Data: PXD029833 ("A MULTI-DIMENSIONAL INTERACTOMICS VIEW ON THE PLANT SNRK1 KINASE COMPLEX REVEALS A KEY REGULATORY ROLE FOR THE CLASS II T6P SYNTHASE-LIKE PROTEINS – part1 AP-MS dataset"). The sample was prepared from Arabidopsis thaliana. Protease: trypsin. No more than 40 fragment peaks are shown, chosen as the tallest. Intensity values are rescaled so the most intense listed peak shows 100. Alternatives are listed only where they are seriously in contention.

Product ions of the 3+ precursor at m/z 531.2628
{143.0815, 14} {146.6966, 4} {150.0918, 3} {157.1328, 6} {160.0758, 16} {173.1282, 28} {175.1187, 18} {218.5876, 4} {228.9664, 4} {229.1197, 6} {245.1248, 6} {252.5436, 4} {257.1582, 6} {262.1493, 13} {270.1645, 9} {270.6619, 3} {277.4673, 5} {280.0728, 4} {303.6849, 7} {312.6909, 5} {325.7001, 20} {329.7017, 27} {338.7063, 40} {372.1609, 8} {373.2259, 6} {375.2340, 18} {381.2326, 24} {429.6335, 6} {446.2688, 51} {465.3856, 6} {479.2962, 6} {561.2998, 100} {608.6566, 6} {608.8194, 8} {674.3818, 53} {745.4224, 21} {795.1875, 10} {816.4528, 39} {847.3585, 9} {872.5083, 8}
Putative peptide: AAASSQMEAAIDALSR
Confidence: 99%
Modified residues: none; Elemental formula: C64H110N20O25S; Bond coverage: 9 of 15; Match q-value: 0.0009; Precursor neutral mass: 1590.767 Da; Order not fixed by the main ion series: A3-E8
Fragment assignments: 175.1187 y1 | 262.1493 y2 | 375.2340 y3 | 446.2688 y4 | 561.2998 y5 | 674.3818 y6 | 745.4224 y7 | 816.4528 y8 | 143.0815 b2 | 847.3585 b9 | 245.1248 y2-17 | 229.1197 int ID